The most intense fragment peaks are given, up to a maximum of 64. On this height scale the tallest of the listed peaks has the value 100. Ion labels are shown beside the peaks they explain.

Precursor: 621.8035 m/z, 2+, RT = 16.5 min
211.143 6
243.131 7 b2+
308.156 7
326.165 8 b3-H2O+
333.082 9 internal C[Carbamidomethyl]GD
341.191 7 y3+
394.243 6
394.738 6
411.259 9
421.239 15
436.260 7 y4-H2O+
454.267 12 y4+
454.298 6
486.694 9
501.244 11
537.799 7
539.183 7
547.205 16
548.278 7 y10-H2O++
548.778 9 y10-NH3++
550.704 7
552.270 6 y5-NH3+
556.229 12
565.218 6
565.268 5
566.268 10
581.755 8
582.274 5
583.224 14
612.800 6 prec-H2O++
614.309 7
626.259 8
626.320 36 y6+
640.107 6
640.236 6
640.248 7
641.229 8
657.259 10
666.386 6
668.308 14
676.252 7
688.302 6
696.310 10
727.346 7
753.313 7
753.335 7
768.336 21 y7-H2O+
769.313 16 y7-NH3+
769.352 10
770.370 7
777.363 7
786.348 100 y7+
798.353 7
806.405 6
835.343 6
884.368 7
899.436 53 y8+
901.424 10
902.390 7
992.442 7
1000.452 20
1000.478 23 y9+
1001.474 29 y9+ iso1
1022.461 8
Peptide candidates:
* ELTIC[Carbamidomethyl]GDLHGK, 90%
* EITIC[Carbamidomethyl]GDLHGK, 5%
These differ only by I and L, which have the same mass.
Modifications: carbamidomethylation on C5
Monoisotopic mass: 1241.6074 Da
Mass error: -12.0 ppm
Observed mass: 1241.592 Da
Order not shown by the fragments: E1-L2, G6-D7, H9-K11

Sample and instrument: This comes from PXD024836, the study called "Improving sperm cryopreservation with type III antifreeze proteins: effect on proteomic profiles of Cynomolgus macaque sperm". Conditions of this sample: organism: Macaca fascicularis; material: sperm. The protease here was trypsin. Instrument for these spectra: timsTOF Pro.